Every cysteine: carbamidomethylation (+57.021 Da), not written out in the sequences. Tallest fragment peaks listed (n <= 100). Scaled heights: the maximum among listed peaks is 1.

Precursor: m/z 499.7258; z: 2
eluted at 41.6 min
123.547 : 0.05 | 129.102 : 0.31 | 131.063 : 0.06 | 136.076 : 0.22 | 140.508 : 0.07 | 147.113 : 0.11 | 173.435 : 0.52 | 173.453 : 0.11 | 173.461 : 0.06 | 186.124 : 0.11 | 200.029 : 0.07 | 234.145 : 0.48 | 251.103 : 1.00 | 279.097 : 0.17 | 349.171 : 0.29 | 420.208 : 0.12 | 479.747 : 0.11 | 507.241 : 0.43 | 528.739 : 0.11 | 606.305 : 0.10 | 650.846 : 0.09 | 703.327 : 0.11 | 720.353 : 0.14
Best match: DYNVSAN(deam)SK (high)
Mods: deamidation on N7
Mass error: +1.8 ppm
Bond coverage: 7 of 8
Stretches of unproven order: D1-Y2
Assignments: y_1-H2O (129.102) | Imm-Y (136.076) | y_1 (147.113) | y_2 (234.145) | a_2 (251.103) | b_2 (279.097) | y_3 (349.171) | y_4 (420.208) | y_5 (507.241) | y_6 (606.305) | y_7-NH3 (703.327) | y_7 (720.353)

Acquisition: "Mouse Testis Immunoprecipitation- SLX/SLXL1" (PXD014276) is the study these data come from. Origin (species): Mus musculus. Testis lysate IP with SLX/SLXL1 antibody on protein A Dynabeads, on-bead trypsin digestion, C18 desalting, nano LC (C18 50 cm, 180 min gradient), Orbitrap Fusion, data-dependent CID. Peptides were generated by digestion with trypsin. Fragment ions were generated by HCD.